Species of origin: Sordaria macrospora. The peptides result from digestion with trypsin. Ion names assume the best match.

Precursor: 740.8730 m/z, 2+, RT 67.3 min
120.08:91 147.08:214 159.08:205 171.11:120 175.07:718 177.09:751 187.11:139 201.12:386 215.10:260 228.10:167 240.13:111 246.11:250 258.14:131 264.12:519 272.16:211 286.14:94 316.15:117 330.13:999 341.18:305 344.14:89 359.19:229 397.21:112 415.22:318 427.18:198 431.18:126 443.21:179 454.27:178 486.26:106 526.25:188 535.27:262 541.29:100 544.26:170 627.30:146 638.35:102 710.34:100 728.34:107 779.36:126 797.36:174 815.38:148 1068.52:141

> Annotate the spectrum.
177.09,y2 +SA
264.12,y3 +S
535.27,y6 +TGL
215.10,b2 +VD
330.13,b3 +D
443.21,b4 +I
544.26,b5 +T
159.08,y2-H2O
246.11,y3-H2O
359.19,y4-H2O
526.25,b5-H2O
627.30,b6-H2O
728.34,b7-H2O
815.38,b8-H2O
187.11,a2
415.22,a4
147.08,internal-SS-CO
171.11,internal-GL
175.07,internal-SS
201.12,internal-SI
240.13,internal-GLS-H2O
258.14,internal-GLS
272.16,internal-ITG
344.14,internal-DDI

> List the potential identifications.
  VDDITTTSITGLSSA 99%

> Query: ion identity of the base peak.
The peak at m/z 330.13 belongs to b3, i.e. the first 3 residues (VDD), charge 1+.

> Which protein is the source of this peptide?
Glucose-6-phosphate 1-epimerase (SMACR_04833, A0A8S8ZRA4), residues 212 to 226.